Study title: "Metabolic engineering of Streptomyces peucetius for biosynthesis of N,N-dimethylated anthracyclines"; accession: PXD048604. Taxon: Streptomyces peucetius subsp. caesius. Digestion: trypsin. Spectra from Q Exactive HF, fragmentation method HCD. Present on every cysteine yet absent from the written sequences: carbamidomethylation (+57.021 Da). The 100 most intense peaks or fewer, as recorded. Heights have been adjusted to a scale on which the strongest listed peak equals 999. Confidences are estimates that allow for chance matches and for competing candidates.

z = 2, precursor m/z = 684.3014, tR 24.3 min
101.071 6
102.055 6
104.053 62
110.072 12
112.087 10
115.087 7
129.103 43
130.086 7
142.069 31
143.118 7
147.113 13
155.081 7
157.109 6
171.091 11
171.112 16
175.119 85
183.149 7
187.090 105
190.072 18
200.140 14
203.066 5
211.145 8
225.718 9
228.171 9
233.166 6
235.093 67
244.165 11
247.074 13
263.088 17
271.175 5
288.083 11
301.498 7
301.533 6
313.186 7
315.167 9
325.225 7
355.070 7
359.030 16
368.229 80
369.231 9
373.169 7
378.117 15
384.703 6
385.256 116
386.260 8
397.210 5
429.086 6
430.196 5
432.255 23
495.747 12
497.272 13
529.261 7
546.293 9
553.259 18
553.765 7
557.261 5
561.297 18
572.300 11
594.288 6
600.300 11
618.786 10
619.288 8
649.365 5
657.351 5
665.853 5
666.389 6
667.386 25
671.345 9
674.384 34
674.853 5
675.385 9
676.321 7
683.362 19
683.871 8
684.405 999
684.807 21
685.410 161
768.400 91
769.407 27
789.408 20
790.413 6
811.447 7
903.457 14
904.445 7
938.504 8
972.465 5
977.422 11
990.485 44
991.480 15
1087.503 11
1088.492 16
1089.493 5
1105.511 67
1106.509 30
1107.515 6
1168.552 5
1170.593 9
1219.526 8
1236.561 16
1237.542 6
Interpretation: MMDSNDLEREK [confident]
Modifications: none
Molecular formula: C53H90N16O22S2
Error: +1.9 ppm
Explained intensity: 23%
Cleavages seen: 9 of 10
Protein: Large ribosomal subunit assembly factor BipA (typA, A0ABY6IB10)
Location: 46-56
Ion assignments:
147.113  y1
432.255  y3
561.297  y4
674.384  y5
789.408  y6
903.457  y7
990.485  y8
495.747  y8²⁺
1105.511  y9
553.259  y9²⁺
1236.561  y10
618.786  y10²⁺
263.088  b2
378.117  b3
129.103  y1-H2O
130.086  y1-NH3
657.351  y5-NH3
972.465  y8-H2O
1087.503  y9-H2O
1088.492  y9-NH3
1219.526  y10-NH3
235.093  a2
102.055  imm E
104.053  imm M
112.087  imm R-NH3
553.765  y9²⁺ 13C
619.288  y10²⁺ 13C
675.385  y5 13C
790.413  y6 13C
991.480  y8 13C
1089.493  y9-NH3 13C
1106.509  y9 13C
1107.515  y9 13C2
Looks chimeric with: AKDDGIPPAAAADR/2 at m/z 684.35, with y1 175.119, b2 200.140, b3 315.167, b4 430.196, b6 600.300, y7 671.345, y8 768.400, y10 938.504, y12 1168.552